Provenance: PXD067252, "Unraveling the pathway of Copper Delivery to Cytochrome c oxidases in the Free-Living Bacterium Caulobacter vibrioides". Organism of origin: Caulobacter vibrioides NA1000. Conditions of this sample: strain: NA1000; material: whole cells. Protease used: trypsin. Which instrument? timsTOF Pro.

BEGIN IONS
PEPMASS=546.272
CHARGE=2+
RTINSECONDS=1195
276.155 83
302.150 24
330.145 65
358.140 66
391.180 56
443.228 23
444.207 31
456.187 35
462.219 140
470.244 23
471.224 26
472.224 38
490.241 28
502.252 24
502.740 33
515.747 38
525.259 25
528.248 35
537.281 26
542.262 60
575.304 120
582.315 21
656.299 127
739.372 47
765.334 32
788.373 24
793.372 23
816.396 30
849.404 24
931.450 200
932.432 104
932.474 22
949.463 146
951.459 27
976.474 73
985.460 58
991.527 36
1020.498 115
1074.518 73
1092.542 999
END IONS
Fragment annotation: 276.155: y2+ +EK, 391.180: y3+ +D, 462.219: y4+ +A, 575.304: y5+ +L, 949.463: y8+ +QT[-18.0106]Y, 1020.498: y9+ +A, 816.396: b8+, 444.207: y4-H2O+, 931.450: y8-H2O+, 932.432: y8-NH3+
First choice: AAQT[-18.0106]YLADEK (probable, 85%)
Monoisotopic mass: 1090.5295 Da; Bonds covered: 6 of 9; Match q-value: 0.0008; Organism: Caulobacter vibrioides; Observed mass: 1090.529 Da